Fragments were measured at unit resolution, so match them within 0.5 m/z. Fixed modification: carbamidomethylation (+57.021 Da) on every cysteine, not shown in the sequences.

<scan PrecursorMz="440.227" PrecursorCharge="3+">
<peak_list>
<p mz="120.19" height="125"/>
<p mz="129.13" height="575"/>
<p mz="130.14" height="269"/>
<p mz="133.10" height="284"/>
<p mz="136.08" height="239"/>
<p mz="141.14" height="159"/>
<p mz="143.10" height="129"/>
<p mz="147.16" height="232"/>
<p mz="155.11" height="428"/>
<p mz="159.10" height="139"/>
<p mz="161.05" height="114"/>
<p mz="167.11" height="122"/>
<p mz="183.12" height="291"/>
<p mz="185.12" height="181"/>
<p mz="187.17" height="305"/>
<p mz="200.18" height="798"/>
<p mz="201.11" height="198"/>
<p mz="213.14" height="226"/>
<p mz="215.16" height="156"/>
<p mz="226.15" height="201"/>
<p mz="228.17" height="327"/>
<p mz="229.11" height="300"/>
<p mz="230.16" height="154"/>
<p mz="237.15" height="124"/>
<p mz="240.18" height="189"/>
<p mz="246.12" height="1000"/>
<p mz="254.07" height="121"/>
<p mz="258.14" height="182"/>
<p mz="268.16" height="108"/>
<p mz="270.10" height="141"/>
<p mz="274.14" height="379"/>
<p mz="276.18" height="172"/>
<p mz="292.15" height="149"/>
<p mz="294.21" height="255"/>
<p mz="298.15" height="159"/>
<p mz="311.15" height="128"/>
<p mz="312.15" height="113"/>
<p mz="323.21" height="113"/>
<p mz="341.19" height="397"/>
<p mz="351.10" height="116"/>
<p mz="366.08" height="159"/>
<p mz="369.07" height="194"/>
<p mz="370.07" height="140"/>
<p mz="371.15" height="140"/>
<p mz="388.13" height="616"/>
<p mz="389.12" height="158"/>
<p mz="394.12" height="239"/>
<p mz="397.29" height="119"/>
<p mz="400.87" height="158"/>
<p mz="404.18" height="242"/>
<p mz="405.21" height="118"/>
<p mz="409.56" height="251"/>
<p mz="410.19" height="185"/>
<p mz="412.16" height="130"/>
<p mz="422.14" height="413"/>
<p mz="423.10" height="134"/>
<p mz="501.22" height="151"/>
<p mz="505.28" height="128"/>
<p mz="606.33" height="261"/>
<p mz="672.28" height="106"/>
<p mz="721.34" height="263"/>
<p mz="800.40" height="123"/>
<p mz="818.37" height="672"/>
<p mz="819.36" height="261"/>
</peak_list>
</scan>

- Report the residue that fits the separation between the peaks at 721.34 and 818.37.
  Taking the difference yields 97.03, in agreement with proline (P), residue mass 97.05.

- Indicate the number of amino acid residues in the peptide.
  11 residues in total.

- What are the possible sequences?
  CLNIPDTTKEK
Reliability: very strong

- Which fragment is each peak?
  y_1+ 147.16; y_2+ 276.18; y_3+ 404.18; y_4+ 505.28; y_5+ 606.33; y_6+ 721.34; y_7+ 818.37; y_7++ 410.19; b_2+ 274.14; b_3+ 388.13; b_4+ 501.22; y_1-H2O+ 129.13; y_2-H2O+ 258.14; a_2+ 246.12; b_3+ isotope 389.12; y_7+ isotope 819.36

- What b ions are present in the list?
  b2, b3 and b4.

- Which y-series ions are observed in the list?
  y1, y2, y3, y4, y5, y6 and y7.

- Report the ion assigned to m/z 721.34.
  m/z 721.34 is labelled y_6+, which refers to the last 6 residues (DTTKEK), charge 1+.